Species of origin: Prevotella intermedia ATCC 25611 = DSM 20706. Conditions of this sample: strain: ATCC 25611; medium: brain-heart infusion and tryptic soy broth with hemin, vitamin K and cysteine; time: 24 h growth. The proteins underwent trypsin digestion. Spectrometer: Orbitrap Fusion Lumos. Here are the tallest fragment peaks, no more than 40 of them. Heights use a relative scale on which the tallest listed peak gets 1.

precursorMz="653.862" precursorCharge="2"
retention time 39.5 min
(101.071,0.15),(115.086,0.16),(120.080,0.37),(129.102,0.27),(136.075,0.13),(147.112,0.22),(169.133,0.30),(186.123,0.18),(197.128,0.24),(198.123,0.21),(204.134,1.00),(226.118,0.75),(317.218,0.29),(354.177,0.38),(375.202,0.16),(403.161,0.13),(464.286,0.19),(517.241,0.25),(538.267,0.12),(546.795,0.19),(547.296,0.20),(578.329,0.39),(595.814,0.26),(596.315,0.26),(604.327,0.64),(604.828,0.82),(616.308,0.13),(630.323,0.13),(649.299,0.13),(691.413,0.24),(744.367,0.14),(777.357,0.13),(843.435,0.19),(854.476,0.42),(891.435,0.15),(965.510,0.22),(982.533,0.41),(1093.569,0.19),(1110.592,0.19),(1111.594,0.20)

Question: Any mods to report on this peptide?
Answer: Nope.

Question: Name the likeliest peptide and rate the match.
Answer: VPQQYINFIGK
Estimated confidence: confident, 99%
Next best: -

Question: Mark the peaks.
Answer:
101.07 Imm-Q
120.08 Imm-F
129.10 y1-H2O
136.08 Imm-Y
147.11 y1
169.13 a2
186.12 y2-H2O
197.13 b2
198.12 internal PQ-CO
204.13 y2
226.12 internal PQ
317.22 y3
354.18 internal PQQ
375.20 internal INF
464.29 y4
517.24 internal PQQY
538.27 internal YINF
578.33 y5
595.81 y10-NH3++
596.32 y10-NH3++ iso1
604.33 y10++
604.83 y10++ iso1
616.31 b5
630.32 internal PQQYI
691.41 y6
744.37 internal PQQYIN
843.44 b7
854.48 y7
965.51 y8-NH3
982.53 y8
1093.57 y9-NH3
1110.59 y9
1111.59 y9 iso1

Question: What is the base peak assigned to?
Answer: The ion observed at m/z 204.134 is y2. It represents the last 2 residues (GK), charge 1+.

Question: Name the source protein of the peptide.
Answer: Ribosome maturation factor RimP (rimP, A0A1P8JI67), residues 81 to 91.